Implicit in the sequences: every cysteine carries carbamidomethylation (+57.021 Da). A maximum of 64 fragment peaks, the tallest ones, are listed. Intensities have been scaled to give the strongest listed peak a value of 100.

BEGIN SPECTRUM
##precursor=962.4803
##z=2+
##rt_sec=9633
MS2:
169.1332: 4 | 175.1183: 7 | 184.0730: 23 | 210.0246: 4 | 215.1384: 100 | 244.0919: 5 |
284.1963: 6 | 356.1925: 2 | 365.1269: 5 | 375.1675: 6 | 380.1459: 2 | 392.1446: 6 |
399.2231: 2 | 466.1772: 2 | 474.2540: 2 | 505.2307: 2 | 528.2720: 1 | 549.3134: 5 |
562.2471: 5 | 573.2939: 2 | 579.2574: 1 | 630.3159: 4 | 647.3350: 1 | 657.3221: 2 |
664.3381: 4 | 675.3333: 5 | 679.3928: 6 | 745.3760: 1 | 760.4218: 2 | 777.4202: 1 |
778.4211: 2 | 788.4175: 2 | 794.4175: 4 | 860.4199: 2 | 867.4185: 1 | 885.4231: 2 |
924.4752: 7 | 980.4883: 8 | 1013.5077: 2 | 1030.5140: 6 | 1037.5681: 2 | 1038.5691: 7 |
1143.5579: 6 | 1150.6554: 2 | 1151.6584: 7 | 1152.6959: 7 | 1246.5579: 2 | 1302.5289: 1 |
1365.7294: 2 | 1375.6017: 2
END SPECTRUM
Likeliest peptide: LGIDEFINQITTFGCPV (99%)
Chemical formula: C87H134N20O27S; Calculated monoisotopic mass: 1922.9448 Da; Explained intensity: 51%; Neutral mass: 1922.946 Da
Peaks accounted for: 215.1384 [y2], 1030.5140 [b9], 375.1675 [y3], 284.1963 [b3], 392.1446 [internal DEF], 365.1269 [internal FGC], 675.3333 [b6], 356.1925 [internal INQ], 657.3221 [b6-H2O], 505.2307 [internal IDEF], 788.4175 [b7], 399.2231 [b4], 760.4218 [a7], 466.1772 [internal TFGC], 647.3350 [a6], 579.2574 [y5]

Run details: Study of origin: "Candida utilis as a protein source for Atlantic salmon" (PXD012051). Sample organism: Salmo salar. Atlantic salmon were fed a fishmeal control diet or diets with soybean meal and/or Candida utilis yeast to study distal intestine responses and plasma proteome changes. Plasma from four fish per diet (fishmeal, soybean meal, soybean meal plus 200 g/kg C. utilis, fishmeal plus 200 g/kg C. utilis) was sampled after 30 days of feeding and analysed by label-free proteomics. Conditions of this sample: material: blood plasma. The proteins underwent trypsin digestion. The spectra were recorded on Q Exactive.